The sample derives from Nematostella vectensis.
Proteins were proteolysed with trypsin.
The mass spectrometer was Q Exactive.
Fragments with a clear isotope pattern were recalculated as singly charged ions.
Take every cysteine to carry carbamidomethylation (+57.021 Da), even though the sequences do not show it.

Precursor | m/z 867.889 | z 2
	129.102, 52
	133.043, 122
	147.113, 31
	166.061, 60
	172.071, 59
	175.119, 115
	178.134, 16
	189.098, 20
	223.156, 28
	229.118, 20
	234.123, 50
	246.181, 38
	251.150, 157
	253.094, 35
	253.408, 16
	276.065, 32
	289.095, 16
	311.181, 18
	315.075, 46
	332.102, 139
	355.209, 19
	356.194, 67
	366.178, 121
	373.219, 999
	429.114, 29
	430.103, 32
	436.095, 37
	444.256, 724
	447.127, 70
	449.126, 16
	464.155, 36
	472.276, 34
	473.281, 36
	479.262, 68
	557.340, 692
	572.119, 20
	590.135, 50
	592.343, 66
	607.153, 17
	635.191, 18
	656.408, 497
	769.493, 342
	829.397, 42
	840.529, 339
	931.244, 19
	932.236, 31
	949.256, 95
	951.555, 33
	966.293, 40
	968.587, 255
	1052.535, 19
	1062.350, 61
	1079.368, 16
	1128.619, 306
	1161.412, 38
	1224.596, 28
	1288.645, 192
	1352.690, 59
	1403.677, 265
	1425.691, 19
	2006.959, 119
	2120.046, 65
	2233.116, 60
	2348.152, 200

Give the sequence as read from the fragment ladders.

The precursor appears at m/z 867.889 with charge 2+; its neutral mass is 1733.763 Da.

y ladder (C-terminus first), start = water + proton (19.018):
y1 175.119: +156.101 = R
y3 373.219: +198.100 = possibly P + T (order not shown)
y4 444.256: +71.037 = A
y5 557.340: +113.084 = L/I
y6 656.408: +99.068 = V
y7 769.493: +113.085 = L/I
y8 840.529: +71.036 = A
y9 968.587: +128.058 = Q
y10 1128.619: +160.032 = C(+57.02)
y11 1288.645: +160.026 = C(+57.02)
y12 1403.677: +115.032 = D
MH+ minus the last y ion: 331.09 = an open gap

b series from the N-terminal end, starting value H+ (1.007):
b2 172.071: +171.064 = possibly G + N (order not shown)
b3 332.102: +160.031 = C(+57.02)
b4 447.127: +115.025 = D
b ion 966.293: +519.166 = an open gap
b ion 1079.368: +113.075 = L/I

Partial sequence: [171.064 Da]CDCCQALVLA[198.100 Da]R. Mass does not tell L from I, so L stands for either.

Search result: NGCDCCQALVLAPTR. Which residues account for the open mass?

The gap of 171.064 is NG, calculated 171.064.
The gap of 198.100 is PT, calculated 198.100.
Peptide mass: 1733.765 Da (calculated).

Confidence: near certain
Labelled peaks:
| m/z | ion |
|---|---|
| 175.12 | y1 |
| 373.22 | y3 |
| 444.26 | y4 |
| 557.34 | y5 |
| 656.41 | y6 |
| 769.49 | y7 |
| 840.53 | y8 |
| 968.59 | y9 |
| 1128.62 | y10 |
| 1288.65 | y11 |
| 1403.68 | y12 |
| 172.07 | b2 |
| 332.10 | b3 |
| 447.13 | b4 |
| 966.29 | b8 |
| 1079.37 | b9 |
| 355.21 | y3-H2O |
| 356.19 | y3-NH3 |
| 951.56 | y9-NH3 |
| 315.08 | b3-NH3 |
| 429.11 | b4-H2O |
| 430.10 | b4-NH3 |
| 590.14 | b5-NH3 |
| 949.26 | b8-NH3 |
| 1062.35 | b9-NH3 |
| 1161.41 | b10-NH3 |
| 276.07 | internal CD |
| 289.10 | internal CQ |
| 436.10 | internal CDC |
| 449.13 | internal CCQ |
| 133.04 | imm(C(cam)) |